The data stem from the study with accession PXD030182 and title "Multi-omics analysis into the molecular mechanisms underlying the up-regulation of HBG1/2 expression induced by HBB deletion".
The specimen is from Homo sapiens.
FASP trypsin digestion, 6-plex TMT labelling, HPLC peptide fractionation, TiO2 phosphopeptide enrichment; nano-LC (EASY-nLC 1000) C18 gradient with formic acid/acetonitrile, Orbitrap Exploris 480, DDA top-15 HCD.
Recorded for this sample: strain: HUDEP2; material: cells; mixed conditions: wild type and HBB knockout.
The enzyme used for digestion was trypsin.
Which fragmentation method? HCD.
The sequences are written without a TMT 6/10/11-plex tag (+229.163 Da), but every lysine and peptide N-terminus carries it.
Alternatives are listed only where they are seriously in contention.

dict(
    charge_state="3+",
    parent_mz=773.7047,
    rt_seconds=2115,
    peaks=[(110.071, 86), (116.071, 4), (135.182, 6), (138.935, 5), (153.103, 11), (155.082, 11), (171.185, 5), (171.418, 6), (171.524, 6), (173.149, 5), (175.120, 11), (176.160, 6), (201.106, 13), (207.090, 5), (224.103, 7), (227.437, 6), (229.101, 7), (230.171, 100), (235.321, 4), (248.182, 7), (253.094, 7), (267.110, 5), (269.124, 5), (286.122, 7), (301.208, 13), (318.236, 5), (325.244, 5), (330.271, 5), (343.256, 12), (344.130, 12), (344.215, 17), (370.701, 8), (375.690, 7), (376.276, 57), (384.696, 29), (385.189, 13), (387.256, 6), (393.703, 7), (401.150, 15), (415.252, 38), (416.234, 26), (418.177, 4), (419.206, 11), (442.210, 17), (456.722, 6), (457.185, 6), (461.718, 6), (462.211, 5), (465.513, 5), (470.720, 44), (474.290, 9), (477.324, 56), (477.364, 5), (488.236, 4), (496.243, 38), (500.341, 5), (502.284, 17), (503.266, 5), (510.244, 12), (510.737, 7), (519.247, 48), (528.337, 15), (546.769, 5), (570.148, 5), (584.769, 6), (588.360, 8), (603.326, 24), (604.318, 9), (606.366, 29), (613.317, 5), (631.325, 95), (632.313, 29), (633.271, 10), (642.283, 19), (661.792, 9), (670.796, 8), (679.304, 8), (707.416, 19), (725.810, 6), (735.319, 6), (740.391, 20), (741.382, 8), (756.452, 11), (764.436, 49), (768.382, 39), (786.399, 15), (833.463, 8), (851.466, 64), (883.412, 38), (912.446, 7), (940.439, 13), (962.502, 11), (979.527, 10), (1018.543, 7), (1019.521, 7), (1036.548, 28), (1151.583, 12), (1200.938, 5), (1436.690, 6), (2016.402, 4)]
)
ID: ANSEHN[+0.9840]GPMDGQSGTETK
Estimated probability: 0.99
Formula: C88[13C]8H153N25[15N]2O37S
Calculated monoisotopic mass: 2318.0850 Da
Mass error: +3.1 ppm
Matched intensity: 73%
Cleavages seen: 17 of 17
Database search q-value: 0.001
Source protein: Heat shock 70 kDa protein 4L (HSPA4L, O95757)
Observed mass: 2318.092 Da
Stretches of unproven order: none
Fragment matches:
imm. H: 110.071
int GP: 155.082
int PM-CO: 201.106
int PM: 229.101
tag ion: 230.171
int HN[+0.9840]: 253.094
int EH: 267.110
int GPM: 286.122
b1: 301.208
int PMD: 344.130
b5-H2O²⁺: 375.690
y1: 376.276
b5²⁺: 384.696
a2: 387.256
int N[+0.9840]GPM: 401.150
b2: 415.252
b6²⁺: 442.210
b7-H2O²⁺: 461.718
b7-NH3²⁺: 462.211
b7²⁺: 470.720
a3: 474.290
y2: 477.324
b3: 502.284
b8-H2O²⁺: 510.244
b8-NH3²⁺: 510.737
b8²⁺: 519.247
b9²⁺: 584.769
y3-H2O: 588.360
y3: 606.366
b4-H2O: 613.317
b4: 631.325
b10-H2O²⁺: 633.271
b10²⁺: 642.283
b11-H2O²⁺: 661.792
b11²⁺: 670.796
y4: 707.416
b12-H2O²⁺: 725.810
a5: 740.391
y5: 764.436
b5: 768.382
y6-H2O: 833.463
y6: 851.466
b6: 883.412
b7: 940.439
y7-NH3: 962.502
y7: 979.527
y8-H2O: 1018.543
y8-NH3: 1019.521
y8: 1036.548
y9: 1151.583
y12: 1436.690